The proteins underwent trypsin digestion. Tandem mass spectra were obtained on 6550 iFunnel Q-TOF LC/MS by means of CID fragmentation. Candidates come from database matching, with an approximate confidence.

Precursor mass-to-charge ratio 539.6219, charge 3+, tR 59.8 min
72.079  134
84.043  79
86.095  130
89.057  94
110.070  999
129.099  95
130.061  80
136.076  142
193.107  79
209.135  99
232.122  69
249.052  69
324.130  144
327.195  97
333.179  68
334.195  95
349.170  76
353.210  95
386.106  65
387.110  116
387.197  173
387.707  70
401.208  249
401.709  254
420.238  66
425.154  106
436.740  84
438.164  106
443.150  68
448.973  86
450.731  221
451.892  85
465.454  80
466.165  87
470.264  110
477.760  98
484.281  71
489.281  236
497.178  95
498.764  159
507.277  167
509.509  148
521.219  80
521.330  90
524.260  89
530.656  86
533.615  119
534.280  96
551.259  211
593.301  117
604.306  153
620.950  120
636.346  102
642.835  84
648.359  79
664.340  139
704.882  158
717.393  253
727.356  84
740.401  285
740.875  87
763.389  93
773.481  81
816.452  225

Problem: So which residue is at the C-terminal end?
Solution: Arginine, i.e. R.

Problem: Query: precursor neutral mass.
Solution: From (m/z − 1.00728) × 3 we get 1615.844 Da.

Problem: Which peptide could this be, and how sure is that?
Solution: HADNLLHVLDGVSAR
Probability: 99%
Other possibilities: none

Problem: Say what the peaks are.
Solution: immonium V at 72.079, immonium L/I at 86.095, immonium H at 110.070, b3 at 324.130, b7++ at 401.208, b7++ isotope at 401.709, b8++ at 450.731, y5 at 489.281, b9-NH3++ at 498.764, b9++ at 507.277, parent-H2O+++ at 533.615, b5 at 551.259, b11++ at 593.301, y6 at 604.306, a6 at 636.346, b12++ at 642.835, b6 at 664.340, y13++ at 704.882, y7 at 717.393, y14++ at 740.401, y8 at 816.452

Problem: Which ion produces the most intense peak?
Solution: m/z 110.070 = immonium H; the immonium ion of histidine.